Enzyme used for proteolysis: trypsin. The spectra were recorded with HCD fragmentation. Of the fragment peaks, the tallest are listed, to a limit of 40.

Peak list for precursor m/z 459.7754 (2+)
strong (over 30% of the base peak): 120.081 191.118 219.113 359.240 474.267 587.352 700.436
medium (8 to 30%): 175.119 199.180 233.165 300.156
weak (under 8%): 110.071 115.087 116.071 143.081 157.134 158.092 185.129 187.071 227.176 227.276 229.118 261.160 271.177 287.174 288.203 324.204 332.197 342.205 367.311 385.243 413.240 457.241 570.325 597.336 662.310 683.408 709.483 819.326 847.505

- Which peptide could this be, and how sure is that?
  AFILDALR [99%]

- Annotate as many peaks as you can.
  y1+ at 175.119; y2+ at 288.203; y3+ at 359.240; y4+ at 474.267; y5+ at 587.352; y6+ at 700.436; y7+ at 847.505; b2+ at 219.113; b3+ at 332.197; y1-NH3+ at 158.092; y2-NH3+ at 271.177; y4-NH3+ at 457.241; y5-NH3+ at 570.325; y6-NH3+ at 683.408; y6-NH3++ at 342.205; a2+ at 191.118; int AL-CO at 157.134; int AL at 185.129; int DA at 187.071; int IL-CO at 199.180; int IL at 227.176; int LD at 229.118; int FI-CO at 233.165; int FI at 261.160; int LDA at 300.156; int ILDA at 413.240; imm. F at 120.081

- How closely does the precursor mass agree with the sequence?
  The mass error is +3.0 ppm, as the calculated m/z is 459.7740.

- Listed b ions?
  b2 and b3.

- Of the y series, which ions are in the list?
  y1, y2, y3, y4, y5, y6 and y7.